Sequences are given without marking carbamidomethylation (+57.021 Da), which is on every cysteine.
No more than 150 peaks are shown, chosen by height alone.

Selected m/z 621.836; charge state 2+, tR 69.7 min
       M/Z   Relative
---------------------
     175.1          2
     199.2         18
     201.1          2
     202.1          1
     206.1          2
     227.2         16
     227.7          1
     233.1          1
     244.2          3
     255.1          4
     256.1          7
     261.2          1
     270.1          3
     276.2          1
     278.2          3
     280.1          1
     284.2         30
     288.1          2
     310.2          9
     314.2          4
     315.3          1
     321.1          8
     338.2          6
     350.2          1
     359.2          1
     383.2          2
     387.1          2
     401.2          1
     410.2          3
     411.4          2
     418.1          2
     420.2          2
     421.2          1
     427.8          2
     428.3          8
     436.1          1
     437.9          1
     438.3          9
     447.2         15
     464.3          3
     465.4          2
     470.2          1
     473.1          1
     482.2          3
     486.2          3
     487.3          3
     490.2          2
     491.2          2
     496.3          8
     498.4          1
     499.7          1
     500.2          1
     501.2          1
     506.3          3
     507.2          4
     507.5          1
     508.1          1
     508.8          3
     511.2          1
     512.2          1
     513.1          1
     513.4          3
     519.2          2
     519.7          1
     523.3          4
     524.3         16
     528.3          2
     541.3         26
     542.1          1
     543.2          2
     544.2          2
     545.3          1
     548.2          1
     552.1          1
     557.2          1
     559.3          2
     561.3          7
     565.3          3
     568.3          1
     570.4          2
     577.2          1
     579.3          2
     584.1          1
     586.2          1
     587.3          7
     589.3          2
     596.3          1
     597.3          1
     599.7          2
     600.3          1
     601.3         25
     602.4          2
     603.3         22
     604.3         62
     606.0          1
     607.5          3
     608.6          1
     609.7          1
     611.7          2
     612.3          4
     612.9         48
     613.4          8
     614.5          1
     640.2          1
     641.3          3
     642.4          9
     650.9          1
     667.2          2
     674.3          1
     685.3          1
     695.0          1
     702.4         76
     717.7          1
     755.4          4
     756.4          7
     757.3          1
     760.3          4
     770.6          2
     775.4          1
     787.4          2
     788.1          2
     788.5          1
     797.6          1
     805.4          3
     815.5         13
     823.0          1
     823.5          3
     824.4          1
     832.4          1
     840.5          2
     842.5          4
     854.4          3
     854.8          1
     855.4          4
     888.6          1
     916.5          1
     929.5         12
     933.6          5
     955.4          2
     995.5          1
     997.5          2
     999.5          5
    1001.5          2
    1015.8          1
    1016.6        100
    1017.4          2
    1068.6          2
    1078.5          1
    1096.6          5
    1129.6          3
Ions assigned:
ion	m/z
y2	310.2
y3	438.3
y4	601.3
y5	702.4
y6	815.5
y7	929.5
y8	1016.6
y8^2	508.8
y9	1129.6
b2	227.2
b3	314.2
b4	428.3
b5	541.3
b6	642.4
b7	805.4
b8	933.6
b9	1096.6
y3-18	420.2
y8-17	999.5
b4-18	410.2
b5-18	523.3
b5-17	524.3
a2	199.2
a5	513.4
a9	1068.6
prec-18^2	612.9
b5 13C	542.1
y4 13C	602.4
y8 13C	1017.4
Top hit: LLSNITYQYK (confidence 0.99)
Matched intensity: 53%; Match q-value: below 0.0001; Organism: Prymnesium parvum; Order taken from the database: none

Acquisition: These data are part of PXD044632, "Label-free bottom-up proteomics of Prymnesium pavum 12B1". The sample comes from Prymnesium parvum. Experimental condition: strain: 12B1; material: lyophilized cell pellet; extract: tryptic peptides (urea/SDS lysate). Proteins were subjected to digestion with trypsin. Spectra were recorded on Orbitrap Fusion using CID fragmentation. MS2 resolution: low (0.5 m/z tolerance).